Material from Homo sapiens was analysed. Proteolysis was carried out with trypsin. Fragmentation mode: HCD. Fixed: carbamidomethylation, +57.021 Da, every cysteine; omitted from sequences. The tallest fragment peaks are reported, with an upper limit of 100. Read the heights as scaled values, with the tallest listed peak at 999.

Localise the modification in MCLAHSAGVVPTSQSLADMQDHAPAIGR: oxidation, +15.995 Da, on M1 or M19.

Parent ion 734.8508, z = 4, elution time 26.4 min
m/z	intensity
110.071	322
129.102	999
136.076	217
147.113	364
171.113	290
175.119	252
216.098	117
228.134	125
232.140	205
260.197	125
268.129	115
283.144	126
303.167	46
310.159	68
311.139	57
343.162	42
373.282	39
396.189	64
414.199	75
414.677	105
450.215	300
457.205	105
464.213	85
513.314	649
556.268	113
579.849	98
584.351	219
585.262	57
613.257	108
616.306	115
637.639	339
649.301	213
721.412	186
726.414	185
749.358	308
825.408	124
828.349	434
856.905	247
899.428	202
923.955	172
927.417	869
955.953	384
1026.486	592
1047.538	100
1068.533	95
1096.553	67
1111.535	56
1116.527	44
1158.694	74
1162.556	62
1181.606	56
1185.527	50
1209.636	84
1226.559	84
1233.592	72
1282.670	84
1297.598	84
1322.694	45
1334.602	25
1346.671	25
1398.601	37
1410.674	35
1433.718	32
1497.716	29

Agreement with b8 at 828.349, b9 at 927.417 and b10 at 1026.486 is found for M19 but not for M1. MCLAHSAGVVPTSQSLADM(ox)QDHAPAIGR, with M19 as the site.

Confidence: 0.99
Assignments: 927.42 = b9, 513.31 = y5, 1026.49 = b10, 828.35 = b8, 955.95 = y18^2, 637.64 = y18^3, 110.07 = imm. H, 749.36 = y14^2, 171.11 = internal-IG, 175.12 = y1, 856.91 = y16^2, 584.35 = y6, 649.30 = y12^2, 232.14 = y2, 899.43 = a9, 721.41 = y7, 923.96 = y18-64^2, 228.13 = internal-AGV, 216.10 = internal-SQ, 556.27 = y10^2, 613.26 = b5, 414.68 = b8^2, 1047.54 = y10-64, 464.21 = b9^2, 1226.56 = y11, 1297.60 = y12, 414.20 = internal-PTSQ, 1233.59 = y12-64, 1162.56 = y11-64, 585.26 = a5, 1111.54 = y10, 1410.67 = y13, 1433.72 = y14-64, 1497.72 = y14